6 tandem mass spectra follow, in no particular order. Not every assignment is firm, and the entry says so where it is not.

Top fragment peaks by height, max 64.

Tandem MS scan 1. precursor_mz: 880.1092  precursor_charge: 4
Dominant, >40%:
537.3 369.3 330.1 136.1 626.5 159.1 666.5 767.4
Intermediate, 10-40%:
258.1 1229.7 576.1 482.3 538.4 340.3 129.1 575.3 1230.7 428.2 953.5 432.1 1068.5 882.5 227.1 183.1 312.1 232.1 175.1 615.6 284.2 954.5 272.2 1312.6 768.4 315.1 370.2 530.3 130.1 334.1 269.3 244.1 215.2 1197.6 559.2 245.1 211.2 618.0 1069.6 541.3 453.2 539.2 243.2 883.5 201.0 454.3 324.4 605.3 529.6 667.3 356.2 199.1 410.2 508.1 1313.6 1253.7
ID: no confident match
Neutral mass: 3516.408 Da

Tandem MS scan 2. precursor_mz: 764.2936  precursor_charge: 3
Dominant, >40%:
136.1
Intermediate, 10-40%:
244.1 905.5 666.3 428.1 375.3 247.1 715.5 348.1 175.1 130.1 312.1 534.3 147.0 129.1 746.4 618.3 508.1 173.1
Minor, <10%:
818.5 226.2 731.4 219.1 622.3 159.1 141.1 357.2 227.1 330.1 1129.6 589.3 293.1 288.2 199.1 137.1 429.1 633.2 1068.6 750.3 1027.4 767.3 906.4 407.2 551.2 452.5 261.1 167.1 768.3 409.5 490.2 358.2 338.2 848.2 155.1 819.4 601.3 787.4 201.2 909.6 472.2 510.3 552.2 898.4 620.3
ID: S(+79.97)VASNQS(+79.97)EMEYSSLQDMPK - 0.50; else S(+79.97)VAS(+79.97)NQSEMEYSSLQDMPK - 0.40
Localization is not certain.
Neutral mass: 2289.859 Da
Peak assignments, assuming the first:
136.1,Y immonium
244.1,y2
905.5,y8
375.3,y3
130.1,y1-NH3
147.0,y1
129.1,y1-H2O
618.3,y5
818.5,y7
226.2,y2-H2O
731.4,y6
357.2,y3-H2O
1068.6,y9
906.4,y8 M+1
407.2,b4-H2O
490.2,y4
338.2,b3
819.4,y7 M+1
601.3,y5-NH3
472.2,y4-H2O

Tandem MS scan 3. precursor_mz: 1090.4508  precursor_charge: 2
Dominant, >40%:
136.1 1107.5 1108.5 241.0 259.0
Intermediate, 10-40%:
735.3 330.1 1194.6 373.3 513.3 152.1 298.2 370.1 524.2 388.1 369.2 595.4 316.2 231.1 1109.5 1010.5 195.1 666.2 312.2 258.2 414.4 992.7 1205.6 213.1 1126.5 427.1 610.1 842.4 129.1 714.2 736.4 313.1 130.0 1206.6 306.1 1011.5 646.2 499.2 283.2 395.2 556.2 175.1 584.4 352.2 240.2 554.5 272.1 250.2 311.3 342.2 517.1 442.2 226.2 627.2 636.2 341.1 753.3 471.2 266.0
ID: EEEEGAAATSPPAEEAAS(+79.97)PEK - 0.99
Molecular formula: C86H135N22O42P
Neutral mass: 2178.887 Da
Residues the ladder does not order: G5-S10, P11-S18, P19-K21
Peak assignments:
1107.5,y11-H3PO4
241.0,b2-H2O
259.0,b2
1194.6,y12-H3PO4
373.3,y3
513.3,y5-H3PO4
370.1,b3-H2O
388.1,b3
231.1,a2
1010.5,y10-H3PO4
258.2,y2-H2O
1205.6,y11
842.4,y8-H3PO4
129.1,y1-H2O
1206.6,y11 M+1
499.2,b4-H2O
556.2,b5-H2O
584.4,y6-H3PO4
517.1,b4
442.2,y4-H3PO4
627.2,b6-H2O

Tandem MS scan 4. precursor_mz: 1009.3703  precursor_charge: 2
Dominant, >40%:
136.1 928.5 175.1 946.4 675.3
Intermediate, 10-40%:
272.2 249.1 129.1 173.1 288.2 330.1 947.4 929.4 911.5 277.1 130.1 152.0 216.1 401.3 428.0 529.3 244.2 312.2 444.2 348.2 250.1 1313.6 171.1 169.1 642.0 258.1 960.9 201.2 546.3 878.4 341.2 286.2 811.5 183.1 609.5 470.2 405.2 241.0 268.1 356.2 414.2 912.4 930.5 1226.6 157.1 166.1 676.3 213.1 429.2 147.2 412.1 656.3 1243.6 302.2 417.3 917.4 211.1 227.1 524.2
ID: FEQSSDS(+79.97)ISS(+79.97)DEEELR - 0.25; else FEQSS(+79.97)DSISS(+79.97)DEEELR - 0.20; else FEQS(+79.97)SDSISS(+79.97)DEEELR - 0.15; else FEQSSDS(+79.97)IS(+79.97)SDEEELR - 0.10; else something unlisted - 0.30
Localization is not certain.
Neutral mass: 2016.726 Da
Peak assignments, assuming the first:
175.1,y1
946.4,y8-H3PO4
675.3,y5
249.1,a2
288.2,y2
947.4,y8-H3PO4 M+1
277.1,b2
529.3,y4-NH3
546.3,y4
405.2,b3
1226.6,y10-H3PO4
157.1,y1-H2O
417.3,y3

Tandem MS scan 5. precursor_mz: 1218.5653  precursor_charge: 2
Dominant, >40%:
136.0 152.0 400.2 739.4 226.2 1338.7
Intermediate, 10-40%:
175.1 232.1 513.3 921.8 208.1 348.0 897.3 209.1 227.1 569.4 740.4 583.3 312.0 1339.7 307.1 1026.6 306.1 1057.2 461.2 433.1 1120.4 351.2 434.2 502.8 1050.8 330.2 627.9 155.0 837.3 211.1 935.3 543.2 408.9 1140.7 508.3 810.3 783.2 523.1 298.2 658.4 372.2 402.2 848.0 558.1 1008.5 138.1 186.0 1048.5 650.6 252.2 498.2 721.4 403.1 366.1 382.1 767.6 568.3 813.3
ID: QPPGVPNGPSS(+79.97)PTNESAPELPQR - 0.80; else QPPGVPNGPS(+79.97)SPTNESAPELPQR - 0.20
Localization is not certain.
Neutral mass: 2435.116 Da
Peak assignments, assuming the first:
400.2,y3
739.4,y6
226.2,b2
1338.7,y12
175.1,y1
513.3,y4
208.1,b2-H2O
740.4,y6 M+1
1339.7,y12 M+1
1026.6,y9
306.1,b3-NH3
461.2,b5-H2O
810.3,y7
1008.5,y9-H2O or y20-H3PO4(2+)
721.4,y6-H2O
382.1,y3-H2O

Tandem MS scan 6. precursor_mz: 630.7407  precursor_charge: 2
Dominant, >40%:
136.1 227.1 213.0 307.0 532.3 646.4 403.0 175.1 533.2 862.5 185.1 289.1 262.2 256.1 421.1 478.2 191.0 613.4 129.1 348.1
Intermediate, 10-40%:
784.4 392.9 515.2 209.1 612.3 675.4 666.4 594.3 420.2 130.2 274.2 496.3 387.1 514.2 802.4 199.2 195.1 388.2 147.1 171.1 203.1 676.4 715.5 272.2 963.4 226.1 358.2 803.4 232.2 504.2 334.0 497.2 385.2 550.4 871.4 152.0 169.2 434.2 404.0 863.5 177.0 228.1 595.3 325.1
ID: DSASSS(+79.97)PESASR - 0.90; else DSAS(+79.97)SSPESASR - 0.05
Localization is not certain.
Molecular formula: C44H74N15O26P
Neutral mass: 1259.467 Da
Residues the ladder does not order: D1-S2, S4-S6, P7-E8, S9-A10, S11-R12
Peak assignments, assuming the first:
646.4,y6
175.1,y1 or a2
185.1,b2-H2O
262.2,y2
256.1,b3-H2O
420.2,y4
274.2,b3
802.4,y8-H3PO4
203.1,b2
715.5,y7-H3PO4

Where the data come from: The sample was prepared from Mus musculus. Spectra were acquired on Orbitrap Fusion Lumos. Expect fragment mass errors of up to 0.5 m/z.